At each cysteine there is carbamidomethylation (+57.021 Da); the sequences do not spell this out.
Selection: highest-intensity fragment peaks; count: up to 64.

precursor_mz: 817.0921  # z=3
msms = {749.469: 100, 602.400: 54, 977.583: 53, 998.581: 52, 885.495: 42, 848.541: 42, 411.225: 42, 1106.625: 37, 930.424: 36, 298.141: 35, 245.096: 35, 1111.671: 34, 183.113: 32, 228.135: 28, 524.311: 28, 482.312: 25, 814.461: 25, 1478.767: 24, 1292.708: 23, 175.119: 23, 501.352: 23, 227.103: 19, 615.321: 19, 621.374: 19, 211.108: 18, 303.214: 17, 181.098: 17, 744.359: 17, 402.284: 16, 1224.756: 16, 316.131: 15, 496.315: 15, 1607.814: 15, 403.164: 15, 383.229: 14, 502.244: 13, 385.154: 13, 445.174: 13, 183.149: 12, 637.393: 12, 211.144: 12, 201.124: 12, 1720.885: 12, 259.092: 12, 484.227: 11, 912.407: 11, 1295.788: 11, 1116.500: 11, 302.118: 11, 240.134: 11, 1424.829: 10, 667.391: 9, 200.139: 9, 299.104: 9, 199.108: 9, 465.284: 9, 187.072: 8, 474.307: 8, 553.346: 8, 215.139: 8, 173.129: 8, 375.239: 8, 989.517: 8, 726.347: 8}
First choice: LNPM[Oxidation]GTVLEGEWEEVFTVVRK
ID confidence: confident
Mods: oxidation on M4
Molecular formula: C110H173N27O34S
Monoisotopic mass: 2448.2359 Da
Precursor error: +7.6 ppm
Matched intensity: 41%
Bond coverage: 14 of 20
Protein: Thiamine-binding protein domain-containing protein (NITMOv2_1746, A0A0K2GB19)
Position in protein: 37-57
Taxon: Nitrospira moscoviensis
Ions assigned: 200.139 [a2]; 211.108 [b2-NH3]; 228.135 [b2]; 302.118 [PM[Oxidation]G internal]; 303.214 [y2]; 375.239 [y6++]; 402.284 [y3]; 403.164 [PM[Oxidation]GT internal]; 445.174 [EWE internal]; 501.352 [y4]; 602.400 [y5]; 615.321 [PM[Oxidation]GTVL internal]; 749.469 [y6]; 848.541 [y7]; 977.583 [y8]; 989.517 [y17++]; 1106.625 [y9]; 1292.708 [y10]; 1478.767 [y12]; 1607.814 [y13]; 1720.885 [y14]
Looks chimeric with: IPEALILAFNAPPIR (2+, m/z 817.99): 175.119 [y1]; 211.144 [b2]; 411.225 [b4]; 482.312 [y4]; 524.311 [b5]; 553.346 [y5]; 637.393 [b6]; 667.391 [y6]; 814.461 [y7]; 885.495 [y8]; 998.581 [y9]; 1111.671 [y10]; 1224.756 [y11]; 1295.788 [y12]; 1424.829 [y13]

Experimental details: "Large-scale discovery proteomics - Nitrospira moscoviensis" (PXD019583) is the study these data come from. The sample was taken from Nitrospira moscoviensis. Sample conditions: strain: M-1; genome: NZ_CP011801.1; material: cells; medium: NOB mineral salts medium with nitrite; setting: membrane bioreactor, steady state; extract: membrane protein fraction (DDM solubilised). The protease here was trypsin. Instrument for these spectra: Q Exactive.